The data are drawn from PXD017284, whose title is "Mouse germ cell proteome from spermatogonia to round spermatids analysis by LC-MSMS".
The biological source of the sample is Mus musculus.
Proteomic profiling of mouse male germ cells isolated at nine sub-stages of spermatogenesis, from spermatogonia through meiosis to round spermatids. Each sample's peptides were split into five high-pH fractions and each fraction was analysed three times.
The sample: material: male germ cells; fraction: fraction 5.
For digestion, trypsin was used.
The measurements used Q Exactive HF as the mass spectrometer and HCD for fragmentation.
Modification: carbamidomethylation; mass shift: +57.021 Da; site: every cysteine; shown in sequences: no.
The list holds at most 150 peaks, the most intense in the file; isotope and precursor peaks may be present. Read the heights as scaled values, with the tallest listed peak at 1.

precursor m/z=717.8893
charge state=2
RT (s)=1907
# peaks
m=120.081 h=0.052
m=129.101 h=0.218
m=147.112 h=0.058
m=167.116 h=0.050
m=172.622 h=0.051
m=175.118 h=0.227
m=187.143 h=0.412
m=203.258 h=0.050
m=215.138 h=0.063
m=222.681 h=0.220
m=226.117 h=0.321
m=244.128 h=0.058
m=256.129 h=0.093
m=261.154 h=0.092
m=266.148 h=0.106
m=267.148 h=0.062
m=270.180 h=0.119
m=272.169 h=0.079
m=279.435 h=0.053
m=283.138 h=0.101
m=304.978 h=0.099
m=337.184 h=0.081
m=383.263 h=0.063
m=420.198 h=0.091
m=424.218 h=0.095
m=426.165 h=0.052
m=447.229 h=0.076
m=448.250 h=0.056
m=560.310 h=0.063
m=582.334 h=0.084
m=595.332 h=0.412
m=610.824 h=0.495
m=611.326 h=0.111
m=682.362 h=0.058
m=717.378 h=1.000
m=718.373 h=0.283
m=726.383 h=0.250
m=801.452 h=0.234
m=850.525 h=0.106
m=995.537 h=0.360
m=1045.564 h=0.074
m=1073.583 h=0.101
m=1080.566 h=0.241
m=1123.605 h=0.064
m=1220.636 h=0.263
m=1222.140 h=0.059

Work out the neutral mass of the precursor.
Evaluating 2 × (m/z − 1.00728) gives 1433.764 Da.

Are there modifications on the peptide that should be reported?
The answer is no.

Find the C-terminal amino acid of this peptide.
Arginine, written R.

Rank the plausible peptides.
  TLPQGHQLLSQGR (99%)

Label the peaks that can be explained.
y1+ (175.118) | a2+ (187.143) | b2+ (215.138) | PQG internal (283.138) | PQGH internal (420.198) | y4+ (447.229) | y5+ (560.310) | y11++ (610.824) | y11++ 13C (611.326) | y7+ (801.452) | y9+ (995.537) | y10+ (1123.605) | y11+ (1220.636)

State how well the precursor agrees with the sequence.
The theoretical m/z is 717.8942, which gives an error of -6.9 ppm.

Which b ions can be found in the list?
b2.

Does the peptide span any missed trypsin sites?
No site was missed.